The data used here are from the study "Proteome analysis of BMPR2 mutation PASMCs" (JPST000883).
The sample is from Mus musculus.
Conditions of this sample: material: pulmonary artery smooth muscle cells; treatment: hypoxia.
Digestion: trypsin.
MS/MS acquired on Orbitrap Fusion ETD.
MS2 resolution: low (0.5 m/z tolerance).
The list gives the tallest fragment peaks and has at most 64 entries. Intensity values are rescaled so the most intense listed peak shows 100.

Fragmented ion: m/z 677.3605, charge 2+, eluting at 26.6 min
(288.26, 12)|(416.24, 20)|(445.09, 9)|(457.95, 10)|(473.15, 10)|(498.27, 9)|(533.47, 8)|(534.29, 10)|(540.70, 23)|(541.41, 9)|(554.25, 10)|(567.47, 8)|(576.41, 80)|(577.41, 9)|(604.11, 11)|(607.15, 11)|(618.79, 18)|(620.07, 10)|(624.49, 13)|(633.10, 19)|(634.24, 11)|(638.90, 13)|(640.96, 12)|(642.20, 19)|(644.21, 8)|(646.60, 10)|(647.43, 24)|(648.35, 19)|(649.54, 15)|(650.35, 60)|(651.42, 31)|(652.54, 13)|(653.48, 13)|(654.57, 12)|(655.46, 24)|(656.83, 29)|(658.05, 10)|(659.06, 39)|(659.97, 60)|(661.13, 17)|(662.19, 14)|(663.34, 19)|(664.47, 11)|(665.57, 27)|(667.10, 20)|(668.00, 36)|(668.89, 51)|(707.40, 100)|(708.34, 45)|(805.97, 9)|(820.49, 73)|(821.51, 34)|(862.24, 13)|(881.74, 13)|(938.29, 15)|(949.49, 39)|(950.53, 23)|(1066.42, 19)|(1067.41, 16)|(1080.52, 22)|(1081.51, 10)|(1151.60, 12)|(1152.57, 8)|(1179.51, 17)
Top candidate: AMAMELGPHKIR (near certain)
Chemical formula: C58H100N18O15S2
Calculated monoisotopic mass: 1352.7057 Da
Precursor mass error: +0.6 ppm
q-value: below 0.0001
Source protein: Carbonyl reductase [NADPH] 2 (Cbr2, P08074)
Organism: Mus musculus
Stretches of unproven order: A1-M2, P8-H9
Assigned peaks: 288.26 is y2, 416.24 is y3, 650.35 is y5, 707.40 is y6, 820.49 is y7, 949.49 is y8, 1080.52 is y9, 1151.60 is y10, 576.41 is y10^2+, 534.29 is b5, 938.29 is b9, 1066.42 is b10, 1179.51 is b11, 668.00 is precursor-18^2+, 651.42 is y5 isotope, 708.34 is y6 isotope, 821.51 is y7 isotope, 950.53 is y8 isotope, 1067.41 is b10 isotope, 1081.51 is y9 isotope, 1152.57 is y10 isotope